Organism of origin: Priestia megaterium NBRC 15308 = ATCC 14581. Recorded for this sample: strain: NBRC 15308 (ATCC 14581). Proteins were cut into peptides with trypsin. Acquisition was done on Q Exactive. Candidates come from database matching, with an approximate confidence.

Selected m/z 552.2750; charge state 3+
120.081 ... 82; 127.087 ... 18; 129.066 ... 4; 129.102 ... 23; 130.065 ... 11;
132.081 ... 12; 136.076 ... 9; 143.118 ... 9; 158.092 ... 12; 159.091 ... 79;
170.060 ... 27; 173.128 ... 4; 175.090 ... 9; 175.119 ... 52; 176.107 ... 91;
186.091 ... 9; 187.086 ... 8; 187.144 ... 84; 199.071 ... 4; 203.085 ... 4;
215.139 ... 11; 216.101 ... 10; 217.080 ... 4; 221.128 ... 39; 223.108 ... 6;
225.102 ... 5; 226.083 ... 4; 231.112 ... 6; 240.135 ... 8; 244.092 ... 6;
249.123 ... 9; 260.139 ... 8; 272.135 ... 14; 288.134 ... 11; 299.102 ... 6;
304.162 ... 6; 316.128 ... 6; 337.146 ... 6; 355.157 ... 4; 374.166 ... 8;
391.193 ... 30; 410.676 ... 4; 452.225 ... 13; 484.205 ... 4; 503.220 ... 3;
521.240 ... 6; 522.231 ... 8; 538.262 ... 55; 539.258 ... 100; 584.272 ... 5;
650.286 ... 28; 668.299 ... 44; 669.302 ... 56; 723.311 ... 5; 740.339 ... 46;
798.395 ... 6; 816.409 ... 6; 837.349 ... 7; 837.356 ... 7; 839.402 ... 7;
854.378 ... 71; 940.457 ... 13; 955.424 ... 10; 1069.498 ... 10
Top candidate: TLNEKETVAMFSER
Chance of being right: 99%
Modifications: none | Chemical formula: C70H115N19O25S | Theoretical neutral mass: 1653.8032 Da | Precursor error: -0.0 ppm | Share of listed intensity explained: 39% | Bonds covered: 10 of 13 | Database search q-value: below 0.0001 | Species: Priestia megaterium | Measured neutral mass: 1653.803 Da | Order not fixed by the main ion series: T1-L2, N3-K5
Assignments:
120.081,imm. F
158.092,y1-NH3+
175.119,y1+
187.144,a2+
215.139,b2+
304.162,y2+
374.166,y3-NH3+
391.193,y3+
521.240,y4-NH3+
538.262,y4+
669.302,y5+
723.311,y6-NH3+
740.339,y6+
798.395,b7-H2O+
816.409,b7+
839.402,y7+
940.457,y8+
1069.498,y9+
Apparently also in the isolation window: FTWESYNR (2+, m/z 551.75): b2+ 249.123, y3+ 452.225, y4+ 539.258, y5+ 668.299, y6+ 854.378, y7+ 955.424